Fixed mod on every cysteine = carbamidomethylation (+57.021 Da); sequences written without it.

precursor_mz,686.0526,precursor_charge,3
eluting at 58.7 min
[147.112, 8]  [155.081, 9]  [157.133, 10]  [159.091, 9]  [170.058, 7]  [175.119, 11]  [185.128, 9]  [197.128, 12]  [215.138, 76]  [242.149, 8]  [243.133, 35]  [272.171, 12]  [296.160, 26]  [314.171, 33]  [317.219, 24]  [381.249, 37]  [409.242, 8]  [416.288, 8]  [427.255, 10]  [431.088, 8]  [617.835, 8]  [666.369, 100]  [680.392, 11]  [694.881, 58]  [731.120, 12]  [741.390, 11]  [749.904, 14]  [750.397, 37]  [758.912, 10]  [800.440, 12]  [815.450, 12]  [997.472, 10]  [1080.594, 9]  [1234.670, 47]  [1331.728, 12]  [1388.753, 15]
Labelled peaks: 666.369 = y12^2, 215.138 = a2, 694.881 = y13^2, 1234.670 = y11, 750.397 = y14-17^2, 243.133 = b2, 314.171 = b3, 296.160 = b3-18, 317.219 = y3, 1388.753 = y13, 749.904 = y14-18^2, 815.450 = y15^2, 1331.728 = y12, 680.392 = y6, 157.133 = int LA-28, 758.912 = y14^2, 427.255 = b4, 185.128 = int LA, 155.081 = int GP, 1080.594 = y9, 147.112 = y1, 242.149 = int IQ, 409.242 = b4-18, 416.288 = y4, 617.835 = y11^2
Proposed sequence: ELAIIQGPPGTGK[GG]TYVGLK
Estimated probability: 99%
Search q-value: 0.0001; Protein match: NFX1-type zinc finger-containing protein 1 (Znfx1, Q8R151); Position in protein: 606-624; Taxon: Mus musculus; Observed mass: 2055.136 Da

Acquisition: The sample was prepared from Mus musculus. The study profiles protein ubiquitination in mouse macrophages polarized by different stimuli. Macrophages treated with PBS (control), LPS (pro-inflammatory) or IL-4 (alternative stimulation) were subjected to ubiquitin-remnant (K-ε-GG) peptide enrichment and label-free LC-MS/MS, one run per condition. The sample: material: macrophages; treatment: interleukin-4; extract: K-ε-GG ubiquitin remnant peptide enrichment. Proteolytic enzyme: trypsin. MS2 spectra: HCD, acquired on Q Exactive.